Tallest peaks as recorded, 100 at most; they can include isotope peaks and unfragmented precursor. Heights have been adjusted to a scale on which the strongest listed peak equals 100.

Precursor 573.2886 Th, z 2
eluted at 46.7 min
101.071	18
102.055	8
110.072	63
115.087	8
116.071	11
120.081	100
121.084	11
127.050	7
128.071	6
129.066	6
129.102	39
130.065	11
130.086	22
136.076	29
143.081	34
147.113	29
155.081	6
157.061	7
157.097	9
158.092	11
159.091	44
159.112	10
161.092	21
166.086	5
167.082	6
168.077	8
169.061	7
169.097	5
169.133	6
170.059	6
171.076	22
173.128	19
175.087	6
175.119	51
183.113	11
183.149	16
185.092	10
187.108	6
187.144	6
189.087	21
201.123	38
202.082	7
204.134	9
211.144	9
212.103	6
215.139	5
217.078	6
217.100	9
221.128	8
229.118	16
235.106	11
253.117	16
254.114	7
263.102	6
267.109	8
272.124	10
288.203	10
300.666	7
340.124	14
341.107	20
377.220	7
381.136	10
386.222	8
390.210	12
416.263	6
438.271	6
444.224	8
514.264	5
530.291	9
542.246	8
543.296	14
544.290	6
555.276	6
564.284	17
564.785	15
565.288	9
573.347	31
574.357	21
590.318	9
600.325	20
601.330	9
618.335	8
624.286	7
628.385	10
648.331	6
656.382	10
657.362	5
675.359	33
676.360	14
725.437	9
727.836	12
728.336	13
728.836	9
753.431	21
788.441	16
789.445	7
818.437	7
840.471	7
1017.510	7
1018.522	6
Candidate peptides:
1) QGGDLGW(ox)QIR | highly likely, 90%
Mods: oxidation on W7; Mass error: +0.1 ppm; Matched intensity: 26%; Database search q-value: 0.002; Source protein: Peptidyl-prolyl cis-trans isomerase (Dmel\CG11858, Q9VBU4); Stretches of unproven order: G2-D4
Fragment annotation:
175.119: y1
288.203: y2
416.263: y3
618.335: y4
675.359: y5
788.441: y6
1017.510: y9
600.325: y4-H2O
168.077: b2-H2O
169.061: b2-NH3
340.124: b4-H2O
341.107: b4-NH3
101.071: a1
158.092: a2
564.284: parent-H2O²⁺
444.224: int W(ox)QI
159.091: imm(W)
564.785: parent-H2O²⁺ M+1
565.288: parent-H2O²⁺ M+2
601.330: y4-H2O M+1
676.360: y5 M+1
789.445: y6 M+1
1018.522: y9 M+1

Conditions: The origin of the sample is Drosophila melanogaster. The digesting enzyme was trypsin. Note that the data were acquired on Q Exactive with HCD fragmentation.